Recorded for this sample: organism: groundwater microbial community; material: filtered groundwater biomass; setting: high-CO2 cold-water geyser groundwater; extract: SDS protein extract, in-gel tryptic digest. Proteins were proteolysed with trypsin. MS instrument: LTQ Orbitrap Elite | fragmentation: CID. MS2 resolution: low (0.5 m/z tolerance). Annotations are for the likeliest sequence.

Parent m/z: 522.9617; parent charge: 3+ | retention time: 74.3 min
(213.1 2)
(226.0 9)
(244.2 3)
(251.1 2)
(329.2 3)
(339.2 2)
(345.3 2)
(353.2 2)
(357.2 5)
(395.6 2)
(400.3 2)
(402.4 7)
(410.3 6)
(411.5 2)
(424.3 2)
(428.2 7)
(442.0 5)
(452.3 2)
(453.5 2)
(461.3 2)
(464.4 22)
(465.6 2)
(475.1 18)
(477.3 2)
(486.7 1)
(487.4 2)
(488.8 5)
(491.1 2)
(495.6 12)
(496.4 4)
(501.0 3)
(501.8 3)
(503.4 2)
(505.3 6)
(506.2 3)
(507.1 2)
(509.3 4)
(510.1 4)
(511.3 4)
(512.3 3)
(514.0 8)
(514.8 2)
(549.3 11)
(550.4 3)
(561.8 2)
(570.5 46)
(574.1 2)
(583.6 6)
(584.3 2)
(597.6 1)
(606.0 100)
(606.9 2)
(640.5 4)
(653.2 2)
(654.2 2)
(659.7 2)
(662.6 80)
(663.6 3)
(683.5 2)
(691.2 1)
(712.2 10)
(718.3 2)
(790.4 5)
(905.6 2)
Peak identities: y11++ at 606.0; y12++ at 662.6; y10++ at 570.5; y8++ at 464.4; y13+++ at 475.1; y5 at 549.3; y13++ at 712.2; b3-H2O at 226.0; y4 at 402.4; b5 at 428.2; b11++ at 583.6; b5-H2O at 410.3; y7 at 790.4; b4 at 357.2; y5 isotope at 550.4; a4 at 329.2; b3 at 244.2; b9++ at 453.5; b5-H2O isotope at 411.5; b9 at 905.6
Plausible peptides: {"GSVLAVIHQLM[Oxidation]GGLR": "90%"}
Molecular formula: C68H119N21O19S
Theoretical neutral mass: 1565.8712 Da
Share of listed intensity explained: 74%
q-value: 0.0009
Measured neutral mass: 1565.863 Da